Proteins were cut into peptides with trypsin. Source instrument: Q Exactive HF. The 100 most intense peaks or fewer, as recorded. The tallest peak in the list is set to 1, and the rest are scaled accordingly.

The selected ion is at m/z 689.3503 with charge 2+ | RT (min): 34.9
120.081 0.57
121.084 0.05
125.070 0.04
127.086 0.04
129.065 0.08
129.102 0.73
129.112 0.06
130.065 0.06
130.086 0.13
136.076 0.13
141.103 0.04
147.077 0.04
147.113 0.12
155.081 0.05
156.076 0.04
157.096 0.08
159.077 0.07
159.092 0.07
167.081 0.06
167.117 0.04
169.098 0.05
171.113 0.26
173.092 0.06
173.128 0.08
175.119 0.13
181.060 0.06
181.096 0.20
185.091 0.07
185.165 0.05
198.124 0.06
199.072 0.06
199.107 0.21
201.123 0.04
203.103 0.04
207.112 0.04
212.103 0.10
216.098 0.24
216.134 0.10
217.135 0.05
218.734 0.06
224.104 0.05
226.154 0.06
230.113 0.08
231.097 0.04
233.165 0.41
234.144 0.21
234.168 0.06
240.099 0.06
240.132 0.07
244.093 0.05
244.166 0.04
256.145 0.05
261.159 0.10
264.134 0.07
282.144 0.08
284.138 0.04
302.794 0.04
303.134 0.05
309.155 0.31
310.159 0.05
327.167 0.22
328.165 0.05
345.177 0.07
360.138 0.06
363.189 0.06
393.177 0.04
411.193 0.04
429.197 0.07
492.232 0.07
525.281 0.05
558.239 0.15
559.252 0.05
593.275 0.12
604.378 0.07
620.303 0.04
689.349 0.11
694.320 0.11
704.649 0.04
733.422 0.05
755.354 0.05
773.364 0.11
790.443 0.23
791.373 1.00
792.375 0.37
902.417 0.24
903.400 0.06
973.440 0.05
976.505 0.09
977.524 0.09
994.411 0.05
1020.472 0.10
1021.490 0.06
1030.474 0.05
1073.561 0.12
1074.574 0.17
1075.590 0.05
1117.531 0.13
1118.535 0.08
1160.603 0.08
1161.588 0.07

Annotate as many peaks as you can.
y7 791.373, y1-H2O 129.102, immonium F 120.081, a2 233.165, y7 isotope 792.375, internal PTQ-H2O 309.155, y8-NH3 902.417, internal PTQ 327.167, y2 234.144, internal PTTEE 558.239, y10 1117.531, y1-NH3 130.086, y5 593.275, y1 147.113, precursor 2+ 689.349, y7-H2O 773.364, y6 694.320, y9 1020.472, y2-H2O 216.134, b2 261.159, y10 isotope 1118.535, y3-H2O 345.177, y4 492.232, internal PTTE 429.197, y3 363.189, a2 isotope 234.168, internal TEE 360.138, internal PTQ-H2O isotope 310.159, immonium F isotope 121.084

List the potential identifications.
1. IFPTQPTTEESK (99%)

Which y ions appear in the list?
y1, y2, y3, y4, y5, y6, y7, y9 and y10.